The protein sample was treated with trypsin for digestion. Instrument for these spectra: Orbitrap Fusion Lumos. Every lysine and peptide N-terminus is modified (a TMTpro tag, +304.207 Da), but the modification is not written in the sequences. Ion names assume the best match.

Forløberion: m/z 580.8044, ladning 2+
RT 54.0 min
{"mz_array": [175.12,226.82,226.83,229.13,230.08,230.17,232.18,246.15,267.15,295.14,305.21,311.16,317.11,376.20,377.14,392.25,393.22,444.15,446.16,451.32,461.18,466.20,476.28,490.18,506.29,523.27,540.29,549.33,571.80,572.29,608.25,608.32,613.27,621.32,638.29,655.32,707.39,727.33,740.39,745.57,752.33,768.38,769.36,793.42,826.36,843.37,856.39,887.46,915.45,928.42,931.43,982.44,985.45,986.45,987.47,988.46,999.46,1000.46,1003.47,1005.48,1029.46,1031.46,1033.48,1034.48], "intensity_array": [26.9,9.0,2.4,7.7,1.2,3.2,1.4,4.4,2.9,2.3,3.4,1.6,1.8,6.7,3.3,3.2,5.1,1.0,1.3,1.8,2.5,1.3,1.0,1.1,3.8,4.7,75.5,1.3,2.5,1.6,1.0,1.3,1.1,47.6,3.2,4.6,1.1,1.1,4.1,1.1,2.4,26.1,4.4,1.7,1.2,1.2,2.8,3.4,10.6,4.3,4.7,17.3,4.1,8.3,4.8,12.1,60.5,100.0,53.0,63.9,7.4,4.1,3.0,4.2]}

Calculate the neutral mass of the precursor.
Mass (neutral) 1159.594 Da, computed as (m/z − 1.00728) × 2.

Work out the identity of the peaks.
175.12 -> y1 +R, 246.15 -> y2 +A, 393.22 -> y3 +F, 540.29 -> y4 +F, 655.32 -> y5 +D, 769.36 -> y6 +N, 392.25 -> b1 +S, 506.29 -> b2 +N, 621.32 -> b3 +D, 768.38 -> b4 +F, 915.45 -> b5 +F, 229.13 -> y2-NH3, 376.20 -> y3-NH3, 523.27 -> y4-NH3, 638.29 -> y5-NH3, 752.33 -> y6-NH3, 740.39 -> a4, 887.46 -> a5, 571.80 -> precursor-H2O^2, 572.29 -> precursor-NH3^2, 377.14 -> int. NDF, 305.21 -> cleaved tag

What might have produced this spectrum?
SNDFFAR (0.99)

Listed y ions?
y1, y2, y3, y4, y5 and y6.

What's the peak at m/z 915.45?
Ion b5 is the peak at m/z 915.45: the first 5 residues (SNDFF), charge 1+.